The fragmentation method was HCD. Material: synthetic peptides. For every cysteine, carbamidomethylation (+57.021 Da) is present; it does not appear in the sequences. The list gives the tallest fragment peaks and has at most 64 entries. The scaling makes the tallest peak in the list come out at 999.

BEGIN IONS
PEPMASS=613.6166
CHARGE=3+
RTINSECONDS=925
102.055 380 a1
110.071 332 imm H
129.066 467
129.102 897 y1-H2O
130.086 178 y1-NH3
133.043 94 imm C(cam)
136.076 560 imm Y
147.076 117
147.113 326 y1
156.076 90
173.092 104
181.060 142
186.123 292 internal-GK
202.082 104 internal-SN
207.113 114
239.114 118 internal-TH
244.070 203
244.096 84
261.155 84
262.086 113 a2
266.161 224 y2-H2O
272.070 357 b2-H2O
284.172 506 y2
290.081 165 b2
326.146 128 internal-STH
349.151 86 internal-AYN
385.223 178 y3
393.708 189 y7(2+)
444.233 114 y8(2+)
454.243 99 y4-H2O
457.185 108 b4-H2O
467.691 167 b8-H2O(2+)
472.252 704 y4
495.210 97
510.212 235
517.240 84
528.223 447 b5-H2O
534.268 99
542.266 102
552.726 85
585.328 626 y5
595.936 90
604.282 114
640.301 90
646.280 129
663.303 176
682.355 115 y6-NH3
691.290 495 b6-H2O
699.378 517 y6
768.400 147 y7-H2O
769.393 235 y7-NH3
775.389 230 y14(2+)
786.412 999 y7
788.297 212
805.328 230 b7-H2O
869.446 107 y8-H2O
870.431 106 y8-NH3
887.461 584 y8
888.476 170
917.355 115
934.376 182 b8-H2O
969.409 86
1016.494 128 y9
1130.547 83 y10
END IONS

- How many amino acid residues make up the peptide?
  Number of residues: 16.

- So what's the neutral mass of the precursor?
  It is 1837.828 Da, since (m/z − 1.00728) × 3 gives that value.

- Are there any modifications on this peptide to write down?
  No, none to report.

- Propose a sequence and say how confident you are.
  ECGKAYNETSNLSTHK
Confidence: 99%

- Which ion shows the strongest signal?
  The signal at m/z 786.412 corresponds to y7, namely the last 7 residues (SNLSTHK), charge 1+.

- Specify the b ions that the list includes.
  b2.